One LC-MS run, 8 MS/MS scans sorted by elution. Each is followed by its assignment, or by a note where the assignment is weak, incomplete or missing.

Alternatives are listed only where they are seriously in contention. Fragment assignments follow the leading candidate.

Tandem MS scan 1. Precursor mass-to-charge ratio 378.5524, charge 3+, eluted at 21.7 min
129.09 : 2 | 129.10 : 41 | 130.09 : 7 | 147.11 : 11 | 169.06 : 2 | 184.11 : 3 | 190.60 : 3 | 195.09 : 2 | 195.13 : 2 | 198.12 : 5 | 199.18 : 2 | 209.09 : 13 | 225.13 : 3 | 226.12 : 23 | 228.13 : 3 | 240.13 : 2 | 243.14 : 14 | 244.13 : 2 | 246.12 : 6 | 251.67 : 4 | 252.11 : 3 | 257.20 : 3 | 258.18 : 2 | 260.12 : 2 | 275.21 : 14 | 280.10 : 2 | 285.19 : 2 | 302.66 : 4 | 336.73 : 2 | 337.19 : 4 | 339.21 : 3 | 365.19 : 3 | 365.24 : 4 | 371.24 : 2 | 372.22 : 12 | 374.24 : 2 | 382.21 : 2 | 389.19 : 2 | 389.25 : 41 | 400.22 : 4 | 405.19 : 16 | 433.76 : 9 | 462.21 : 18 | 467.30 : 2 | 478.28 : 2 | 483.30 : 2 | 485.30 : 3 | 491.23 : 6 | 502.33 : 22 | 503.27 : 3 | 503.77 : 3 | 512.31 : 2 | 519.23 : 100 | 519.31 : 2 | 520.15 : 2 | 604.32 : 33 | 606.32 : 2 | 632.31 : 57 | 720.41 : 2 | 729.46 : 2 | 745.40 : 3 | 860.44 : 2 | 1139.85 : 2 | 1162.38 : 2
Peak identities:
ion	m/z
y1 +K	147.11
y2 +K	275.21
y3 +N	389.25
y3²⁺	195.13
y4 +I	502.33
y4²⁺	251.67
y6²⁺ +GL	336.73
y7 +G	729.46
y7²⁺	365.24
y8²⁺ +H	433.76
y9²⁺ +V	483.30
b2 +[Glu->pyro-Glu]-EG	169.06
b4 +VH	405.19
b5 +G	462.21
b6 +G	519.23
b6²⁺	260.12
b7 +L	632.31
b8 +I	745.40
y1-H2O	129.10
y1-NH3	130.09
y2-H2O	257.20
y2-NH3	258.18
y3-H2O	371.24
y3-NH3	372.22
y4-NH3	485.30
a3	240.13
a6	491.23
a7	604.32
int(HG)	195.09
int(IN)	228.13
int(NK)	243.14
int(HGG)	252.11
Peptide call: [Glu->pyro-Glu]-EGVHGGLINKK (prob. 75%)
Neutral mass: 1132.635 Da

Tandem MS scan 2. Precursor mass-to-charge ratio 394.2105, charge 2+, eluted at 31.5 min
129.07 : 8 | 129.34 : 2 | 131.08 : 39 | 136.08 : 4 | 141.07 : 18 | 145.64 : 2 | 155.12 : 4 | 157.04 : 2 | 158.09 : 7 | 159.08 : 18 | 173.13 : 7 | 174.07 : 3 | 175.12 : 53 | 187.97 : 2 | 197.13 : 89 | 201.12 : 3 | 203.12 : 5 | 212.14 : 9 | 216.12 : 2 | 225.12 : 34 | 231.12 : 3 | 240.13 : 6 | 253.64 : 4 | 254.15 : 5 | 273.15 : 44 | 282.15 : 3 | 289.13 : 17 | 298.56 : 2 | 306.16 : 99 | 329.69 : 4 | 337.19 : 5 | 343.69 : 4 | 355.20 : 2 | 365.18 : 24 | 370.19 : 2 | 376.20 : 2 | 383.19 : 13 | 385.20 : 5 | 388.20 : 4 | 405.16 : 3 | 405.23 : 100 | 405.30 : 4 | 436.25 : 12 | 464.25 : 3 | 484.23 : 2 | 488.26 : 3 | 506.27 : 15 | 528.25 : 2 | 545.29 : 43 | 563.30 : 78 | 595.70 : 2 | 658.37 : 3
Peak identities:
ion	m/z
y1 +R	175.12
y2 +M	306.16
y3 +V	405.23
y4 +T	506.27
y4²⁺	253.64
y5 +G	563.30
b2 +[Glu->pyro-Glu]-EL	225.12
b3 +G	282.15
b4 +T	383.19
y1-NH3	158.09
y2-NH3	289.13
y3-NH3	388.20
y4-H2O	488.26
y5-H2O	545.29
y5-H2O²⁺	273.15
y6-H2O	658.37
y6-H2O²⁺	329.69
b4-H2O	365.18
b5-H2O	464.25
a2	197.13
a3	254.15
a4	355.20
prec-H2O²⁺	385.20
int(GT-CO)	131.08
int(GT-H2O)	141.07
int(GT)	159.08
int(TV-CO)	173.13
int(TV)	201.12
int(VM-CO)	203.12
int(VM)	231.12
Peptide call: [Glu->pyro-Glu]-ELGTVMR (prob. 70%)
Neutral mass: 786.406 Da

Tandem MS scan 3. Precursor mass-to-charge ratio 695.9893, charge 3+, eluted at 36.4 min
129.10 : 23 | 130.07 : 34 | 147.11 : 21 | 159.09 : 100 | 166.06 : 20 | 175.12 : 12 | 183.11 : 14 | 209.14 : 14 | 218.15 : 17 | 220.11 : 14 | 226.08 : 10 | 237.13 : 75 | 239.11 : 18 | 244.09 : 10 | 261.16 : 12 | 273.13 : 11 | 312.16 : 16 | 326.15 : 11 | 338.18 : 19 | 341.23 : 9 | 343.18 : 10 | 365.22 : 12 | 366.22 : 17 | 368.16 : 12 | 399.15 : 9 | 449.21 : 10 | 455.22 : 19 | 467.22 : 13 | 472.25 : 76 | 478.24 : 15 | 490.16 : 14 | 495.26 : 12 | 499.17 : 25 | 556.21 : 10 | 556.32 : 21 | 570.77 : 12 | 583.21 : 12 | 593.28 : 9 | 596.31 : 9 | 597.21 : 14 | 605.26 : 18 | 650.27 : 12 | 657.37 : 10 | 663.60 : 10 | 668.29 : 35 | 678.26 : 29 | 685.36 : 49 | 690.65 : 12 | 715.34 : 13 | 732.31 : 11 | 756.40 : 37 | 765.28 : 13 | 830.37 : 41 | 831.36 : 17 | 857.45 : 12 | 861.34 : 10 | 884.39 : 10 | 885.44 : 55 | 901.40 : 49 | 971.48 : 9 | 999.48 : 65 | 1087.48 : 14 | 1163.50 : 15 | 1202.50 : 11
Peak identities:
ion	m/z
y1 +K	147.11
y2 +N	261.16
y4 +PN	472.25
y6 +NE	715.34
y7 +D	830.37
y8 +A	901.40
y9 +W	1087.48
b5	556.32
b6 +E	685.36
b6²⁺	343.18
b7 +A	756.40
b8 +E	885.44
b9 +N	999.48
b10²⁺ +W	593.28
y1-H2O	129.10
y4-NH3	455.22
y8-NH3	884.39
b2-NH3	183.11
a9	971.48
int(T[Formyl]N-H2O)	226.08
int(T[Formyl]N)	244.09
int(PNN)	326.15
immonium W	159.09
Peptide call: KALT[Formyl]NEAENWADNEPNNK (prob. 85%)
Modifications: formylation on T4
Calculated monoisotopic mass: 2084.9399 Da
Organism: Homo sapiens
Neutral mass: 2084.946 Da
Residues the ladder does not order: K1-N5, N13-E14, P15-N16

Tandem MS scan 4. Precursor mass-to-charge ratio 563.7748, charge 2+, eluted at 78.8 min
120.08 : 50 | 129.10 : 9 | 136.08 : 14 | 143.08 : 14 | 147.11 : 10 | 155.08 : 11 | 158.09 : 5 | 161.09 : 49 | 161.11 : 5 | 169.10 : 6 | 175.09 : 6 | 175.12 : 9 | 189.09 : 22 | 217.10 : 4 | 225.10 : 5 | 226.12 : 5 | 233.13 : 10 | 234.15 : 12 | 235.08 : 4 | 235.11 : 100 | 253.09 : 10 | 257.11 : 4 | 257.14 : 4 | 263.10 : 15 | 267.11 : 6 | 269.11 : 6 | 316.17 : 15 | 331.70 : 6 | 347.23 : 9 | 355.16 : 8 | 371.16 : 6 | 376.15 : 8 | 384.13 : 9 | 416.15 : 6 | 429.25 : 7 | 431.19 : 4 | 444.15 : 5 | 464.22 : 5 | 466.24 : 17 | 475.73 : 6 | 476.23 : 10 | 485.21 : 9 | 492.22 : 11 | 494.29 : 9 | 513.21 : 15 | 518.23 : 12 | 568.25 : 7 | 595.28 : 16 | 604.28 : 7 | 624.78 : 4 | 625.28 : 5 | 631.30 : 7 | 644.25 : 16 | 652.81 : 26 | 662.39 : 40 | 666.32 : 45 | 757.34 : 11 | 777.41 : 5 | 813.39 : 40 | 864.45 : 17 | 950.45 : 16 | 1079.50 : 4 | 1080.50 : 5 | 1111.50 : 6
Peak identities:
ion	m/z
y1 +K	147.11
y2 +S	234.15
y3 +I	347.23
y4 +F	494.29
y6 +PA	662.39
y6²⁺	331.70
y7 +D	777.41
y8 +S	864.45
b2 +DF	263.10
y1-H2O	129.10
a2	235.11
int(PAF)	316.17
int(SDPA)	371.16
int(PAFI)	429.25
int(DPAF)	431.19
immonium F	120.08
Peptide call: DFSDPAFISK (prob. 99%)
Modifications: none
Calculated monoisotopic mass: 1125.5342 Da
Organism: Homo sapiens
Neutral mass: 1125.535 Da
Residues the ladder does not order: D1-F2, P5-A6

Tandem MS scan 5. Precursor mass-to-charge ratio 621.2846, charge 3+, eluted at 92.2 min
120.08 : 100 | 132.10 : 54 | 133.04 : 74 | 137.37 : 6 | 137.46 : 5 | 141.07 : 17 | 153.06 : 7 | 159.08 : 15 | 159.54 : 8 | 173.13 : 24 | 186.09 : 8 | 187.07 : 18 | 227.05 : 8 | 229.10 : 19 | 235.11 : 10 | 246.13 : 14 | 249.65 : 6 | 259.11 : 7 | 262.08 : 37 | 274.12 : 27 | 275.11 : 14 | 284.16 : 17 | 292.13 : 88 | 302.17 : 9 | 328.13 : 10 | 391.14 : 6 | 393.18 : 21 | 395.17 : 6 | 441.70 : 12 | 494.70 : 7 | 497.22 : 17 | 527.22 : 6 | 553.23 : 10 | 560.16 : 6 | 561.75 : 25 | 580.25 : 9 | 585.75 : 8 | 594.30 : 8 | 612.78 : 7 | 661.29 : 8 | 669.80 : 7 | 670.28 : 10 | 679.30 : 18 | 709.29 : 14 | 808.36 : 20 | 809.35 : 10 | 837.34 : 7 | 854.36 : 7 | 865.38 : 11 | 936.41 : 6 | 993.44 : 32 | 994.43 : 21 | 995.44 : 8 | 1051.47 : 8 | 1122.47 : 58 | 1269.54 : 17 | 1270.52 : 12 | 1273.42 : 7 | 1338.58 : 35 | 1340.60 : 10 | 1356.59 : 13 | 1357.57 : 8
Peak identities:
ion	m/z
y1 +L	132.10
y2 +C[Carbamidomethyl]	292.13
y3 +T	393.18
b2 +AD	187.07
b7	679.30
b8 +E	808.36
b9 +G	865.38
b10 +Q	993.44
b10²⁺	497.22
b11 +E	1122.47
b11²⁺	561.75
b12 +F	1269.54
b13 +S	1356.59
y2-H2O	274.12
b7-H2O	661.29
b11-NH3²⁺	553.23
b13-H2O	1338.58
b13-H2O²⁺	669.80
b13-NH3²⁺	670.28
a2	159.08
int(GQ)	186.09
int(FS)	235.11
int(TC[Carbamidomethyl])	262.08
int(SIT-H2O)	284.16
int(SIT)	302.17
immonium F	120.08
immonium C(cam)	133.04
Peptide call: ADVQAHGEGQEFSITC[Carbamidomethyl]L (prob. 99%)
Modifications: carbamidomethylation on C16
Calculated monoisotopic mass: 1860.8312 Da
Organism: Homo sapiens
Neutral mass: 1860.832 Da
Residues the ladder does not order: A1-D2, V3-G7

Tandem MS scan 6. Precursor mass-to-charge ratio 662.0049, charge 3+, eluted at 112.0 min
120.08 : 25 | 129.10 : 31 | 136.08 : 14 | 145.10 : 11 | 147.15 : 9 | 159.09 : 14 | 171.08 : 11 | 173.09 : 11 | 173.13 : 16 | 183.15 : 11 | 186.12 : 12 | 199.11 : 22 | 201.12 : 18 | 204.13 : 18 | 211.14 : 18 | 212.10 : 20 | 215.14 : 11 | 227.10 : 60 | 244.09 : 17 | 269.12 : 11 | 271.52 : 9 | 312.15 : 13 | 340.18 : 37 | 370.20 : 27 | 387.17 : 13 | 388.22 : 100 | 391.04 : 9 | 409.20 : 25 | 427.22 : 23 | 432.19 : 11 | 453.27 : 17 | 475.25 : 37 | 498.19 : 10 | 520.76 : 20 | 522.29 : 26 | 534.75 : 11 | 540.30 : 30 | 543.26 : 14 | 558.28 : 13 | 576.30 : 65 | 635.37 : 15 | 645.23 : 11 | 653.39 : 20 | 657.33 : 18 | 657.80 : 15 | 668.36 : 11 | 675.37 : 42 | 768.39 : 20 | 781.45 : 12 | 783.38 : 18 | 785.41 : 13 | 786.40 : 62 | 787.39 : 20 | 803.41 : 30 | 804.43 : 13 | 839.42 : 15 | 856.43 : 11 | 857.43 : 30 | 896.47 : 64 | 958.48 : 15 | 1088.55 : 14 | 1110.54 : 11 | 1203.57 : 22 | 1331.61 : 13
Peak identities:
ion	m/z
y2 +GK	204.13
y4 +PS	388.22
y5 +S	475.25
y6 +T	576.30
y7 +V	675.37
y8 +Q	803.41
y11 +MT[Dehydrated]A	1088.55
y12 +D	1203.57
y13 +Q	1331.61
b2 +IP	211.14
b3 +E	340.18
b4 +I	453.27
b5 +S	540.30
b6 +I	653.39
b7 +Q	781.45
b8 +D	896.47
b10 +MT[Dehydrated]	1110.54
y1-H2O	129.10
y2-H2O	186.12
y4-H2O	370.20
y6-H2O	558.28
y8-H2O	785.41
y8-NH3	786.40
y9-NH3	857.43
y13-NH3²⁺	657.80
b5-H2O	522.29
b6-H2O	635.37
a2	183.15
int(IS-CO)	173.13
int(PE-CO)	199.11
int(IS)	201.12
int(PE)	227.10
int(QD)	244.09
int(PEIS)	427.22
int(PEISIQ)	668.36
Peptide call: IPEISIQDMT[Dehydrated]AQVTSPSGK (prob. 80%)
Neutral mass: 1982.993 Da

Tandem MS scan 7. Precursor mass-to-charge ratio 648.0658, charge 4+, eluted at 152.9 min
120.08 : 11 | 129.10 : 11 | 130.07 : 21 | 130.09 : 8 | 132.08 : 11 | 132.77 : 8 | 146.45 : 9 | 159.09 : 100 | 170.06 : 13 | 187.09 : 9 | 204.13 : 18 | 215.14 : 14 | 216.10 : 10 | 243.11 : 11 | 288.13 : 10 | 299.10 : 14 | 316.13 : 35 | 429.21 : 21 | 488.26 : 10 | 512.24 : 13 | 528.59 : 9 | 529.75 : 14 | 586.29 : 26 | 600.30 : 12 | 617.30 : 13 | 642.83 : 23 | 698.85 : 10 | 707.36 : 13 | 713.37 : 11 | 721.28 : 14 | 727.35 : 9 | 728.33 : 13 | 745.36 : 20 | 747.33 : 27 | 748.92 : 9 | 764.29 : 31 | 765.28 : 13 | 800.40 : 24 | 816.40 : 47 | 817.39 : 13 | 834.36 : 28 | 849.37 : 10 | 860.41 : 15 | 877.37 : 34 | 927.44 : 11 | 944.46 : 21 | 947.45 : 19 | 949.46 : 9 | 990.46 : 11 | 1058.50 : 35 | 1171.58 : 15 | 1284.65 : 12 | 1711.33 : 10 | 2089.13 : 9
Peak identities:
ion	m/z
y2 +GK	204.13
y4 +HF	488.26
y5 +E	617.30
y6 +Q	745.36
y7 +A	816.40
y8 +Q	944.46
y9 +N	1058.50
y9²⁺	529.75
y10 +L	1171.58
y10²⁺	586.29
y11 +L	1284.65
y11²⁺	642.83
y12²⁺ +E	707.36
y13²⁺ +W	800.40
b7	764.29
b8 +L	877.37
b9 +I	990.46
y1-H2O	129.10
y1-NH3	130.09
y6-H2O	727.35
y6-NH3	728.33
y8-NH3	927.44
y12-NH3²⁺	698.85
b6-H2O²⁺	316.13
a8	849.37
int(NQ)	243.11
int(IWE)	429.21
immonium F	120.08
immonium W	159.09
Peptide call: [Carbamyl]-SM[Oxidation]GGKEDLIWELLNQAQEHFGK (prob. 80%)
Neutral mass: 2588.234 Da

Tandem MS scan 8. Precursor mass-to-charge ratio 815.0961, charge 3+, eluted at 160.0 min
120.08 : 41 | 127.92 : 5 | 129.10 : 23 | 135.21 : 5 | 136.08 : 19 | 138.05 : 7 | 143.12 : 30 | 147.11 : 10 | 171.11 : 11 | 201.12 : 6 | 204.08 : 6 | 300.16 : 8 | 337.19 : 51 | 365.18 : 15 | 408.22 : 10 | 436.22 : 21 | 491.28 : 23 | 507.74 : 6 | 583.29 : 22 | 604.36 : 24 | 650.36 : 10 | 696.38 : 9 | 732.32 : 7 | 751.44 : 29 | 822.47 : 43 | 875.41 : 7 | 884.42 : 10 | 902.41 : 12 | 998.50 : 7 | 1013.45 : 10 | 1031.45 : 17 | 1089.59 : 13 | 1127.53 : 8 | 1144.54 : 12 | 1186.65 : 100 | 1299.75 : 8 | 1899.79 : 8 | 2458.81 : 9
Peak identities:
ion	m/z
y1 +K	147.11
y5	491.28
y6 +I	604.36
y7 +F	751.44
y8 +A	822.47
y11 +N[Ammonia-loss]GL	1089.59
y12 +P	1186.65
y13 +L	1299.75
y13²⁺	650.36
b2 +GI	171.11
b3 +E	300.16
b9	902.41
b10 +E	1031.45
b11 +I	1144.54
y1-H2O	129.10
b10-H2O	1013.45
a2	143.12
int(IS)	201.12
int(LPN[Ammonia-loss]G)	365.18
int(PN[Ammonia-loss]GLA)	436.22
int(PN[Ammonia-loss]GLAF)	583.29
immonium F	120.08
Peptide call: GIETGSEDLEILPN[Ammonia-loss]GLAFISSGLK (prob. 40%)
Neutral mass: 2442.266 Da

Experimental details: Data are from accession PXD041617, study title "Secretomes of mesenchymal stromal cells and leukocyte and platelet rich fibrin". Organism(s): Homo sapiens. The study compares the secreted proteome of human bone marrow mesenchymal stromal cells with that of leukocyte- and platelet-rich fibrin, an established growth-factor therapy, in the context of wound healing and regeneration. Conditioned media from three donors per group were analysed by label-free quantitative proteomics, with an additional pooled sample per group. The sample: material: L-PRF conditioned medium; extract: conditioned medium, 3 kDa ultrafiltration. The proteins were cleaved with trypsin. Spectra were acquired by HCD fragmentation; the instrument was LTQ Orbitrap Elite.